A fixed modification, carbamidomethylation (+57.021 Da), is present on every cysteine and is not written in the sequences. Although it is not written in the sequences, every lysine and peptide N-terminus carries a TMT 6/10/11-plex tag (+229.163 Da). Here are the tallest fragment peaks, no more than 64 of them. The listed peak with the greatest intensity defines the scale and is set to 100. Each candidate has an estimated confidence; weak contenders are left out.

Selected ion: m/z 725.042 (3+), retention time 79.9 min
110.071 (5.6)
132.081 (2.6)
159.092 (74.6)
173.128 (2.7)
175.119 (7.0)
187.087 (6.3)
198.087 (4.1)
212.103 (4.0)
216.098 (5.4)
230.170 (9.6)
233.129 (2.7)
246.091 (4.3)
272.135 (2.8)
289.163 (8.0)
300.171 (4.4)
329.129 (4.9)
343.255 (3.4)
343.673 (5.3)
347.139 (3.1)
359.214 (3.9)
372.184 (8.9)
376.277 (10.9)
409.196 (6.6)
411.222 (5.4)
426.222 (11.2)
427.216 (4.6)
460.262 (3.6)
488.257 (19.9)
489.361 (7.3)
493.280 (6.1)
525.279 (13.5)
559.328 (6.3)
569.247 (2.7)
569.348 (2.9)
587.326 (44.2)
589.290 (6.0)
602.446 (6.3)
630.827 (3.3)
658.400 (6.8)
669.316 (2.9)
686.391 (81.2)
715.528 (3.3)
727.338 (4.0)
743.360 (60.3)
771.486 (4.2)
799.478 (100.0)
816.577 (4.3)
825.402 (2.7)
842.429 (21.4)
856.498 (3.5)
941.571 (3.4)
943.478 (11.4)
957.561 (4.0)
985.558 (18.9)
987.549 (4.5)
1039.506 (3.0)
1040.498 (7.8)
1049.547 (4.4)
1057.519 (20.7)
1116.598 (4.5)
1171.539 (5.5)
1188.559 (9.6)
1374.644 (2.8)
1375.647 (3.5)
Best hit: EEVVLWMNTVGPYHNR
How sure: 0.99
Competing matches: none in contention
Mods: only the fixed ones | Calculated mass: 2172.0989 Da | Residues the ladder does not order: none
Fragment assignments:
mz,ion
799.478,b5
686.391,b4
159.092,imm. W
743.360,y6
587.326,b3
842.429,y7
1057.519,y9
488.257,b2
985.558,b6
943.478,y8
426.222,y3
1188.559,y10
230.170,tag ion
372.184,y6^2
289.163,y2
1040.498,y9-NH3
175.119,y1
658.400,a4
409.196,y3-NH3
559.328,a3
589.290,y4
110.071,imm. H
1171.539,y10-NH3
216.098,int. NT
343.673,y5^2
329.129,int. MNT-H2O
1116.598,b7
300.171,int. LW
246.091,int. MN
771.486,a5
198.087,int. NT-H2O
957.561,a6
359.214,b1
460.262,a2
1375.647,y11 isotope
347.139,int. MNT
1039.506,y9-H2O
669.316,y5-NH3
272.135,y2-NH3
1374.644,y11
825.402,y7-NH3

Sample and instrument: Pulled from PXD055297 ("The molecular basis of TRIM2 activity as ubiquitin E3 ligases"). The study covers Homo sapiens and Mus musculus. Sample conditions: method: TMT isobaric labelling, high pH reversed-phase fractionation, nanoLC-MS/MS DDA; fraction: fraction 3. Digestion: trypsin. Fragmentation mode: HCD.